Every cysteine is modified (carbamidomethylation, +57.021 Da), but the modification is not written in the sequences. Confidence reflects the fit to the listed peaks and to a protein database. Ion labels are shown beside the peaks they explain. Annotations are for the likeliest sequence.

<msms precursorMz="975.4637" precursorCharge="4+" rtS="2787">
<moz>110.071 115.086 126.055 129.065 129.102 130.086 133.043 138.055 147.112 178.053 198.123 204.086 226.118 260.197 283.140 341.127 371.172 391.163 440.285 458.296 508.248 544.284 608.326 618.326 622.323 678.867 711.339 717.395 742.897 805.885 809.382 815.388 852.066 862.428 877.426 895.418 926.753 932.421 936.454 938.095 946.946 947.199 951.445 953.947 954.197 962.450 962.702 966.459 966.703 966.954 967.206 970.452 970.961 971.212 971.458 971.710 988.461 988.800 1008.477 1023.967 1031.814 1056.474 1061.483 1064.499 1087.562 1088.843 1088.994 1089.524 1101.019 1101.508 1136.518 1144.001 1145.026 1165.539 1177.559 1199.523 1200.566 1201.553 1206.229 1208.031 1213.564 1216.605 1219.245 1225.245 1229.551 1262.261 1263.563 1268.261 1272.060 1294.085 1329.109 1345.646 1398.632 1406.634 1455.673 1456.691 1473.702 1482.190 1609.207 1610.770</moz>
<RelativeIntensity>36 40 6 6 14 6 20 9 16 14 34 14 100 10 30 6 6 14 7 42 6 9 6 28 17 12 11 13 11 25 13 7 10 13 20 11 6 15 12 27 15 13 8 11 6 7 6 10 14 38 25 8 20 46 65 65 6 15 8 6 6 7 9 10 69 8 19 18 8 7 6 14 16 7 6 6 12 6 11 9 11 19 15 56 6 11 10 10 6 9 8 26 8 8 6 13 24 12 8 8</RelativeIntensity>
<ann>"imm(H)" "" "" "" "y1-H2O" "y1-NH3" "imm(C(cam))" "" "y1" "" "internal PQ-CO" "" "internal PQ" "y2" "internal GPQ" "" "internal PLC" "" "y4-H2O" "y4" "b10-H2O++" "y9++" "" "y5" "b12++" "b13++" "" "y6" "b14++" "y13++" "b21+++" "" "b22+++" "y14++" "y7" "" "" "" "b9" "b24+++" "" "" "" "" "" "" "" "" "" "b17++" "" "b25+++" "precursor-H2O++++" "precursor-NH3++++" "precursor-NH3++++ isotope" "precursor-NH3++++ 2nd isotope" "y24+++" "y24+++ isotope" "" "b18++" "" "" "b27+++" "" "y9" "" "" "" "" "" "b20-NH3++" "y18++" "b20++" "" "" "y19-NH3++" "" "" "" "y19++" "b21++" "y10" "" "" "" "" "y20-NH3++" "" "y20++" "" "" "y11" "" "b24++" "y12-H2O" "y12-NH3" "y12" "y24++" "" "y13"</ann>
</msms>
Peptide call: SGPQGPQQRPPLLQQCCNELHQEEPLCVCPTLK
Est. probability: 99%
Competing matches: none
PTMs: only the fixed ones | Elemental formula: C163H264N50O53S4 | Explained intensity: 67% | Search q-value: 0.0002 | Protein match: Napin-3 (P80208) | Protein's organism: Brassica napus | Neutral mass: 3897.826 Da

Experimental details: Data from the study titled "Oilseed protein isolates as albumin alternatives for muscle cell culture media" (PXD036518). Recorded for this sample: organism: Brassica napus; material: rapeseed protein isolate; extract: alkaline extraction, acid precipitation, soluble at pH 7.2, ultrafiltration 3 kDa. Protein digestion was performed with trypsin. Spectra were acquired by HCD fragmentation; the instrument was Orbitrap Exploris 480.